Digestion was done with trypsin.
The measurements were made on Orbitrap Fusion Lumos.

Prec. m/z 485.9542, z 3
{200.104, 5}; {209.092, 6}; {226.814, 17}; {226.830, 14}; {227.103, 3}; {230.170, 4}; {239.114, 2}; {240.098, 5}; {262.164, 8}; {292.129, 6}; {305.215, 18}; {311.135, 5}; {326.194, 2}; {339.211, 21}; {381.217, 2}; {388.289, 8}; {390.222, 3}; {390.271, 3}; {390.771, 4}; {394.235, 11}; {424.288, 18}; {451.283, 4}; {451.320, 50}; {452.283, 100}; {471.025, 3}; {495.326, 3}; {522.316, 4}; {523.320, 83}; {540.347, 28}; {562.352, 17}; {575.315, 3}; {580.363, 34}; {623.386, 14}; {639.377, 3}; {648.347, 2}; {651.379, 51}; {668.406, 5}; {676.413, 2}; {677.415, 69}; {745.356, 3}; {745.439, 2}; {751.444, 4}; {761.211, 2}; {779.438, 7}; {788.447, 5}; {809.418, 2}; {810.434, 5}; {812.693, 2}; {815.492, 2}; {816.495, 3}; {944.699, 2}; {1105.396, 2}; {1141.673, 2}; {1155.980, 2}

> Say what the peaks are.
200.104  int(AQ)
209.092  int(PE-H2O)
227.103  int(PE)
305.215  whole tag
339.211  y_3++
394.235  y_4-H2O++
424.288  a_1
451.320  y_1
452.283  b_1
495.326  a_2
523.320  b_2
562.352  y_2-H2O
580.363  y_2
623.386  a_3
651.379  b_3
677.415  y_3
751.444  a_4
779.438  b_4
788.447  y_4-NH3

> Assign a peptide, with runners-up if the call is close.
[+304.2071]-FAQQPEK[+304.2071]
Confidence: very high

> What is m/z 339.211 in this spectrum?
At m/z 339.211: y_3++, corresponding to the last 3 residues (PEK), charge 2+.

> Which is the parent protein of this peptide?
UvrABC system protein B (uvrB, Q6MKS1), residues 680 to 686.